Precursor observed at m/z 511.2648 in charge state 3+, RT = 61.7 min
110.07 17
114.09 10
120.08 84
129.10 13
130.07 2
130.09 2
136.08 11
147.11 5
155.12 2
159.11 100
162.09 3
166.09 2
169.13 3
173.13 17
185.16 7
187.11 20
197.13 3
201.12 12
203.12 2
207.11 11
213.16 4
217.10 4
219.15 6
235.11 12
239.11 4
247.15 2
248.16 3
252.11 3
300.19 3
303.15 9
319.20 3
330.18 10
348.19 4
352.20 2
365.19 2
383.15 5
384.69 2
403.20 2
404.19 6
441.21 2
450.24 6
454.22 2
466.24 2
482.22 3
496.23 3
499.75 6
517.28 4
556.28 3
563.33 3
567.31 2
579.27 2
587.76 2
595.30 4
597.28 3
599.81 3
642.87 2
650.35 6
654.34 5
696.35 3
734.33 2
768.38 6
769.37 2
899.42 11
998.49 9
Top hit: SVFSIVMNHLTHF - 0.99
Chemical formula: C71H106N18O18S | Calculated mass: 1530.7653 Da | Error: +4.7 ppm | Share of listed intensity explained: 80% | Order not shown by the fragments: S1-V2
Interpreted peaks: a2 = 159.11, Imm-F = 120.08, b2 = 187.11, int SI-28 = 173.13, Imm-H = 110.07, int SI = 201.12, int FS = 235.11, y7 = 899.42, int FS-28 = 207.11, int FSI-18 = 330.18, y8 = 998.49, y2 = 303.15, int IV-28 = 185.16, y8^2 = 499.75, y6 = 768.38, int VF-28 = 219.15, y3 = 404.19, int MNH = 383.15, y5 = 654.34, y4 = 517.28, int FS-18 = 217.10, int FSI = 348.19, int TH = 239.11, int IV = 213.16, int SIV = 300.19, y9^2 = 556.28, y10^2 = 599.81, int VMNH = 482.22, int NH = 252.11, int MNHL = 496.23, y1 = 166.09, int NHL = 365.19, y6^2 = 384.69, int HLT = 352.20, int VF = 247.15, int NHLT = 466.24, b4-18 = 403.20

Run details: Peptides were produced with trypsin as the protease. Source instrument: Q Exactive.